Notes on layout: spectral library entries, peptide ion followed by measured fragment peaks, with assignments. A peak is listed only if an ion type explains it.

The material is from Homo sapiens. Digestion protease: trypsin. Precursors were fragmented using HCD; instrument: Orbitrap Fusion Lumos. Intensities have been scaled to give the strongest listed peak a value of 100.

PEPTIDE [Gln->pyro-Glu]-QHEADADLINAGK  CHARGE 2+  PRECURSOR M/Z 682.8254
147.111/10 "y1"
204.132/25 "y2"
221.101/21 "a2"
249.096/79 "b2"
275.169/14 "y3"
350.143/12 "a3"
372.185/18 "y4-NH3"
378.138/100 "b3"
389.211/62 "y4"
449.174/45 "b4"
564.200/56 "b5"
615.380/13 "y6"
635.237/25 "b6"
673.816/28 "parent-H2O++"
730.402/29 "y7"
750.260/44 "b7"
801.439/43 "y8"
863.344/46 "b8"
916.464/81 "y9"
976.429/24 "b9"
987.500/79 "y10"
1116.544/64 "y11"
1161.511/16 "b11"
Reliability: high

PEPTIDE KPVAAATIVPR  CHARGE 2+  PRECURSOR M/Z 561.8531
175.118/27 "y1"
226.153/25 "b2"
396.259/33 "b4"
467.294/27 "b5"
497.801/85 "y10++"
552.843/81 "parent-H2O++"
553.340/90 "parent-NH3++"
656.405/34 "y6"
727.439/37 "y7"
798.476/100 "y8"
897.543/68 "y9"
994.595/79 "y10"
Reliability: high